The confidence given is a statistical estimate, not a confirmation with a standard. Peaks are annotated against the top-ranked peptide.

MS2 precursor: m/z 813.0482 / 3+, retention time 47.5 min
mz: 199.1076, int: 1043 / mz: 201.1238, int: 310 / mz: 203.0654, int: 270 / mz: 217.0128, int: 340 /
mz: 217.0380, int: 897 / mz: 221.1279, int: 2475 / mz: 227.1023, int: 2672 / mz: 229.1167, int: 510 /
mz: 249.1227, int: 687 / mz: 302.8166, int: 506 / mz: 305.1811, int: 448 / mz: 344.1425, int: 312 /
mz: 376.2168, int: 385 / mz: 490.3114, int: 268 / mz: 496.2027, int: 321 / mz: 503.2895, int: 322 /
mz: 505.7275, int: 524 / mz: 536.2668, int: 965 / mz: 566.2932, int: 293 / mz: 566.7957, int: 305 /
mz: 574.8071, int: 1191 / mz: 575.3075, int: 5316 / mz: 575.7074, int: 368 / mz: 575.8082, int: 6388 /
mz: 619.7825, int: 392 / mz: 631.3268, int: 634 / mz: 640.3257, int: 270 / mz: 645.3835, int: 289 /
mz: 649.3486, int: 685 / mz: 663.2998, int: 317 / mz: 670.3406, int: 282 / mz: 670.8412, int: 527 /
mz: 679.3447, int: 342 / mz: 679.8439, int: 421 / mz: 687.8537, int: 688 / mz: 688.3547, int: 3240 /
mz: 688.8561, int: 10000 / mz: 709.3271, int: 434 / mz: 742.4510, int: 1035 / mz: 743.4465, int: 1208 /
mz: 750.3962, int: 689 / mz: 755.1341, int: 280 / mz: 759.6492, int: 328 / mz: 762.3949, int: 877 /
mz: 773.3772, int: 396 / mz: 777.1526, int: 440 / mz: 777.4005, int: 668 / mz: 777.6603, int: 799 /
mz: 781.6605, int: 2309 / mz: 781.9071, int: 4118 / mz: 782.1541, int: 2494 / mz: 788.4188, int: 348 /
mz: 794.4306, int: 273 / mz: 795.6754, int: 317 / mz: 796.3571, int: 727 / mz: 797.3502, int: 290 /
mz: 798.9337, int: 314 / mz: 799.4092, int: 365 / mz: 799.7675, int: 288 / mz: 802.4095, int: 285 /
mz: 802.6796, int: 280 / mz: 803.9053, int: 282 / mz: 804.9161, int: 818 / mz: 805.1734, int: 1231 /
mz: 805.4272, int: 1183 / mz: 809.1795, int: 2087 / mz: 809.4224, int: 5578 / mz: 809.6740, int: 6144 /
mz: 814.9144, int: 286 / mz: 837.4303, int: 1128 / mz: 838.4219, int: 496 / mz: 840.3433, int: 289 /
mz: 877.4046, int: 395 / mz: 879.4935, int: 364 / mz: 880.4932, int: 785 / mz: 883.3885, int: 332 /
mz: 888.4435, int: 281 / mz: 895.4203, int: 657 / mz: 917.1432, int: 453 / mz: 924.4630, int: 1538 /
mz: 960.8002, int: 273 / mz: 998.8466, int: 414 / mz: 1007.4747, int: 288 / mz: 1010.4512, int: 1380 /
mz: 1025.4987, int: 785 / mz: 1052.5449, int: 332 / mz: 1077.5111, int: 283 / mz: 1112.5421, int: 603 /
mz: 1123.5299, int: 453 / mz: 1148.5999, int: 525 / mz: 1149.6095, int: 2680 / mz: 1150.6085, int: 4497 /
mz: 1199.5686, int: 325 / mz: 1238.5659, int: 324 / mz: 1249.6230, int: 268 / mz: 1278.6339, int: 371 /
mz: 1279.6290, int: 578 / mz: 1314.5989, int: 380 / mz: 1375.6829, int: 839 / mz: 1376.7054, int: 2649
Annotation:
| m/z | ion |
|---|---|
| 536.2668 | y5 |
| 649.3486 | y6 +L |
| 750.3962 | y7 +T |
| 837.4303 | y8 +S |
| 924.4630 | y9 +S |
| 1025.4987 | y10 +T |
| 1112.5421 | y11 +S |
| 1199.5686 | y12 +S |
| 1314.5989 | y13 +D |
| 709.3271 | b7 |
| 796.3571 | b8 +S |
| 895.4203 | b9 +V |
| 1010.4512 | b10 +D |
| 505.7275 | b10^2+ |
| 1123.5299 | b11 +L |
| 1238.5659 | b12 +D |
| 619.7825 | b12^2+ |
| 663.2998 | b13^2+ +S |
| 877.4046 | b9-H2O |
Likeliest peptide: GLQDHSASVDLDSSTSSTLSNTSK (good, 90%)
Formula: C97H161N29O44 | Matched intensity: 12% | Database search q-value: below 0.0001

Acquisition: organism=Mus musculus. Experimental condition: strain: NRAS-mutated mouse melanoma cells; material: cultured melanoma cells; medium: HAM F-12 with 10% fetal bovine serum; extract: anti-ARAF immunoprecipitation, on-bead tryptic digest. Protein digestion was performed with trypsin. Acquired on Q Exactive HF-X with HCD.